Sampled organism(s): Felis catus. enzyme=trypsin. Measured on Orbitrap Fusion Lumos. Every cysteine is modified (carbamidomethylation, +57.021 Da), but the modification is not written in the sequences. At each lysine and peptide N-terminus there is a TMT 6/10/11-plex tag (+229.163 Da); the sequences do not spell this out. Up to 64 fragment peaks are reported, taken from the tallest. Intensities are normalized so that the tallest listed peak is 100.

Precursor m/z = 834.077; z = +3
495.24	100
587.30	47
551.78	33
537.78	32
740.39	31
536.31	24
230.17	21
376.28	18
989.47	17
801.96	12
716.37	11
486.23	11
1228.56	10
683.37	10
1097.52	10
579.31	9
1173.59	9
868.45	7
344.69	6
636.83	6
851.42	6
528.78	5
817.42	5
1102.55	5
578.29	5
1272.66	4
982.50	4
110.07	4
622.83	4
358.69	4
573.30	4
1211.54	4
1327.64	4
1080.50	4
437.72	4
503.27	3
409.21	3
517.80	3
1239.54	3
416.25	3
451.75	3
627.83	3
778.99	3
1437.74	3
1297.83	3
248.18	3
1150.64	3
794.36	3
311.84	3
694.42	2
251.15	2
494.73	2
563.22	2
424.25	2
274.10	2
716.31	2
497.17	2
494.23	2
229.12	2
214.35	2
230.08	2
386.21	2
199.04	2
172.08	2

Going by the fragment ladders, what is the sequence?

Since the precursor at m/z 834.077 has charge 3+, its neutral mass is 2499.209 Da.

For the y series, read from the C-terminus and start from water plus a proton (19.018):
y1 376.28: +357.26 = K(+229.16)
y2 536.31: +160.03 = C(+57.02)
y3 683.37: +147.06 = F
y4 740.39: +57.02 = G
y5 868.45: +128.06 = Q
y6 982.50: +114.05 = N
y7 1097.52: +115.02 = D
y8 1228.56: +131.04 = M
y9 1327.64: +99.08 = V
From the last y ion up to MH+: 1172.58 = an unresolved gap

The b series goes from the N-terminus, and its starting value is a proton (1.007):
b1 416.25: +415.24 = W with the terminal +229.16
b2 579.31: +163.06 = Y
b3 716.37: +137.06 = H
b4 817.42: +101.05 = T
b6 989.47: +172.05 = a gap that could be D + G
b7 1102.55: +113.08 = L/I
b8 1173.59: +71.04 = A
b9 1272.66: +99.07 = V

These singly charged ions give only part of the sequence: WYHT{172.05}LAVMDNQGFCK. Mass does not tell L from I, so L stands for either.

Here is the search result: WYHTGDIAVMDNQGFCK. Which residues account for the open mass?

172.05 Da is GD, whose residues add up to 172.048.
The whole peptide comes to 2499.208 Da, against 2499.209 measured.

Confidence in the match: near certain, 99%
Annotated peaks:
376.28,y1
536.31,y2
683.37,y3
740.39,y4
868.45,y5
982.50,y6
1097.52,y7
1228.56,y8
1327.64,y9
416.25,b1
579.31,b2
716.37,b3
358.69,b3²⁺
817.42,b4
409.21,b4²⁺
437.72,b5²⁺
989.47,b6
495.24,b6²⁺
1102.55,b7
551.78,b7²⁺
1173.59,b8
587.30,b8²⁺
1272.66,b9
636.83,b9²⁺
851.42,y5-NH3
1080.50,y7-NH3
1211.54,y8-NH3
486.23,b6-H2O²⁺
578.29,b8-H2O²⁺
627.83,b9-H2O²⁺
229.12,DI internal
230.08,DN internal
274.10,TGD internal
110.07,imm H
230.17,cleaved tag